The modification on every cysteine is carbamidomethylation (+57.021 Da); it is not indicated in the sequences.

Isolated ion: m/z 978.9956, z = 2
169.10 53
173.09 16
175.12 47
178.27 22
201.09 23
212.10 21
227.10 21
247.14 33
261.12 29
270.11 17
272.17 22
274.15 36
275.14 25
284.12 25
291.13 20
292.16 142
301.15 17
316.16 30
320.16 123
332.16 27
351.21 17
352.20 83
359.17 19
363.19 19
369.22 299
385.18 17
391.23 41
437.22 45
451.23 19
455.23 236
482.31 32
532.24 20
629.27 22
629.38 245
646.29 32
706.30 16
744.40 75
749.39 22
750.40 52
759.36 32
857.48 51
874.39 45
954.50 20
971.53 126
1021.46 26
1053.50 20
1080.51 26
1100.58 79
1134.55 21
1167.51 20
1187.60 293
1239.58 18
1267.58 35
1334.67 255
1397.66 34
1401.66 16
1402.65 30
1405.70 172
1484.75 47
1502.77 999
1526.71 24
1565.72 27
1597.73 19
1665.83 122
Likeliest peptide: YKYPAFSENIDFIPPR
Match confidence: 0.99
Monoisotopic mass: 1955.9781 Da | Precursor error: -0.8 ppm | Matched intensity: 79% | Backbone bonds with an ion: 14 of 15 | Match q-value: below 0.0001 | Protein: Uncharacterized protein (g.10004, A0A1B6F503) | Protein positions: 105-120 | Observed mass: 1955.977 Da | Order not shown by the fragments: Y1-K2
Peak labels:
169.10	int. PA
175.12	y1
261.12	int. YP
272.17	y2
274.15	b2-H2O
275.14	b2-NH3
292.16	b2
316.16	int. PAF
332.16	int. YPA
351.21	y3-H2O
352.20	y3-NH3
369.22	y3
437.22	b3-H2O
455.23	b3
482.31	y4
629.38	y5
646.29	int. PAFSEN
744.40	y6
857.48	y7
954.50	y8-NH3
971.53	y8
1100.58	y9
1187.60	y10
1334.67	y11
1405.70	y12
1484.75	y13-H2O
1502.77	y13
1665.83	y14

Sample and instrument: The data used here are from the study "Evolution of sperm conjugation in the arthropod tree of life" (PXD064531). Experimental condition: organism: Cuerna striata; material: spermatostyles (pooled from several males); extract: SDS-PAGE gel slice, in-gel tryptic digest; fraction: gel slice 3. Enzyme used for proteolysis: trypsin. MS/MS acquired on Orbitrap Fusion Lumos.